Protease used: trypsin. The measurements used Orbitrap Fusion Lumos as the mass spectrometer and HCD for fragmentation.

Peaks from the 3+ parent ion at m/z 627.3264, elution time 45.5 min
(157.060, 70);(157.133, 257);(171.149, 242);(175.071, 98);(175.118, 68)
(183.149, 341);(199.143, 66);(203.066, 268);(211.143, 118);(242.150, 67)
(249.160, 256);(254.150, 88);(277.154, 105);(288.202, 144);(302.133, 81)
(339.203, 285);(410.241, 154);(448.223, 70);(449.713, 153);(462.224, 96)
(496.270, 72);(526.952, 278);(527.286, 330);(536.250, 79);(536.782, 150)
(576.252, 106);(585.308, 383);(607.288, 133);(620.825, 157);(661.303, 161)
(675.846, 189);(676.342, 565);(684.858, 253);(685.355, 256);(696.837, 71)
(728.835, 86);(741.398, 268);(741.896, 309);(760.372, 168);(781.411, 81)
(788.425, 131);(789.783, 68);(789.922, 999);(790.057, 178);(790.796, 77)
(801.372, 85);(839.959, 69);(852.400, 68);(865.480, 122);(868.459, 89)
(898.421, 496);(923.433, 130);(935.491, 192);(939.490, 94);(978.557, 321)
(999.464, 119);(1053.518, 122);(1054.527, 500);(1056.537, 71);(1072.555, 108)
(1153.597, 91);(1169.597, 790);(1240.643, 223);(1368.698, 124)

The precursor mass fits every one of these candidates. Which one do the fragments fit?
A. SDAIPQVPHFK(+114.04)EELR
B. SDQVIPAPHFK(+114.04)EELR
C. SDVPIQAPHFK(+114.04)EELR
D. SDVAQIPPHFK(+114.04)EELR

Pick C, SDVPIQAPHFK(+114.04)EELR.

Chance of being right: 0.99
Fragment annotation:
175.118	y1
288.202	y2
788.425	y5
935.491	y6
1072.555	y7
536.782	y7^2
1169.597	y8
585.308	y8^2
1240.643	y9
620.825	y9^2
1368.698	y10
684.858	y10^2
741.398	y11^2
789.922	y12^2
526.952	y12^3
203.066	b2
302.133	b3
1054.527	y7-18
675.846	y10-18^2
676.342	y10-17^2
781.411	y12-17^2
175.071	a2
183.149	internal PI-28
211.143	internal PI
242.150	internal IQ
339.203	internal PIQ
410.241	internal PIQA
527.286	y12^3 M+1
685.355	y10^2 M+1
741.896	y11^2 M+1